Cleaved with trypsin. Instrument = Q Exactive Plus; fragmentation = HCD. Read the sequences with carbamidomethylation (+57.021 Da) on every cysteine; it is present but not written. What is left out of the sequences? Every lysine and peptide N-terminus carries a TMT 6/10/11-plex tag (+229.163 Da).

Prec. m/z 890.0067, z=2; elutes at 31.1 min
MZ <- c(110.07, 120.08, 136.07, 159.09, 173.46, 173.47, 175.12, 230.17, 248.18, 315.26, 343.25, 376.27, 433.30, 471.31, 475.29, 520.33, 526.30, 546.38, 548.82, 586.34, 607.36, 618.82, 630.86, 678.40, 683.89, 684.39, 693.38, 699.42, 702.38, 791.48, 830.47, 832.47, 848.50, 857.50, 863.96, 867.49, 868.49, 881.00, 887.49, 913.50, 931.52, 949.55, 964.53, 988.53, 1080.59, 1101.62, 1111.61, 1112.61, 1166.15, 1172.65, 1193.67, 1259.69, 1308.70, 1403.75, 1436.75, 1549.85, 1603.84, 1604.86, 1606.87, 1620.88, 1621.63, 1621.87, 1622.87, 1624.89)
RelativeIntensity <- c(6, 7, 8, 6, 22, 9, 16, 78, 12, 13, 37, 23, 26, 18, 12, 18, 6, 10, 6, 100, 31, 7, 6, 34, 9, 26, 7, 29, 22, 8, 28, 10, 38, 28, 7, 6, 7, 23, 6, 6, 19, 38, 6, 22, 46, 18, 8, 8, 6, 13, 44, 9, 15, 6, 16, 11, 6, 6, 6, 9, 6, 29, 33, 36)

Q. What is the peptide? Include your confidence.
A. LQDIMTGLASSGK (very strong)

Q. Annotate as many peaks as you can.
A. 230.17 [cleaved tag] | 315.26 [a(1)] | 343.25 [b(1)] | 376.27 [y(1)] | 433.30 [y(2)] | 471.31 [b(2)] | 520.33 [y(3)] | 586.34 [b(3)] | 607.36 [y(4)] | 678.40 [y(5)] | 699.42 [b(4)] | 791.48 [y(6)] | 830.47 [b(5)] | 848.50 [y(7)] | 881.00 [precursor-H2O++] | 913.50 [b(6)-H2O] | 949.55 [y(8)] | 988.53 [b(7)] | 1080.59 [y(9)] | 1101.62 [b(8)] | 1172.65 [b(9)] | 1193.67 [y(10)] | 1259.69 [b(10)] | 1308.70 [y(11)] | 1436.75 [y(12)]

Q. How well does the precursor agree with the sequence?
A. The m/z should be 890.0080 in theory, so the error is -1.4 ppm.